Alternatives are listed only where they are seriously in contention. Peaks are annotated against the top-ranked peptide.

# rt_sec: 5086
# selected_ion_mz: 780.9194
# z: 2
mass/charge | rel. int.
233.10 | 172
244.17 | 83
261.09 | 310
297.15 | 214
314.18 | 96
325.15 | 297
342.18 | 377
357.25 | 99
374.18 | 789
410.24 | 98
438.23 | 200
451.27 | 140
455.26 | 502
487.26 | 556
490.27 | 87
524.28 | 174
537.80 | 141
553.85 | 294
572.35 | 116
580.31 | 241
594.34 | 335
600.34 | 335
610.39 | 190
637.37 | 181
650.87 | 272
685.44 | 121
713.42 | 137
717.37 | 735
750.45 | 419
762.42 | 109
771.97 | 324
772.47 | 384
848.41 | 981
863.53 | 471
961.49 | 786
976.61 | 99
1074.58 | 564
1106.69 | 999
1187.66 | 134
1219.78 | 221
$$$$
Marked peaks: 451.27 = y3 +LYR | 580.31 = y4 +E | 717.37 = y5 +H | 848.41 = y6 +M | 961.49 = y7 +L | 1074.58 = y8 +L | 537.80 = y8 2+ | 1187.66 = y9 +L | 594.34 = y9 2+ | 650.87 = y10 2+ +L | 261.09 = b2 +ME | 374.18 = b3 +L | 487.26 = b4 +L | 600.34 = b5 +L | 713.42 = b6 +L | 233.10 = a2 | 572.35 = a5 | 685.44 = a6
Proposed peptide: MELLLLMHELYR
Confidence: very high, 99%
Modified residues: none | Calculated mass: 1559.8204 Da | Mass error: +2.5 ppm | Matched intensity: 54% | Bond coverage: 8 of 11 | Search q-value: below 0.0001 | Measured neutral mass: 1559.824 Da

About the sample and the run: The origin of the sample is Adineta vaga. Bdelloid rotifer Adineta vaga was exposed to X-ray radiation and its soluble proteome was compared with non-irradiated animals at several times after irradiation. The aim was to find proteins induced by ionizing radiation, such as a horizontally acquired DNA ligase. Experimental condition: material: whole animal soluble protein extract. Protein digestion was performed with trypsin. Instrument used: timsTOF Pro.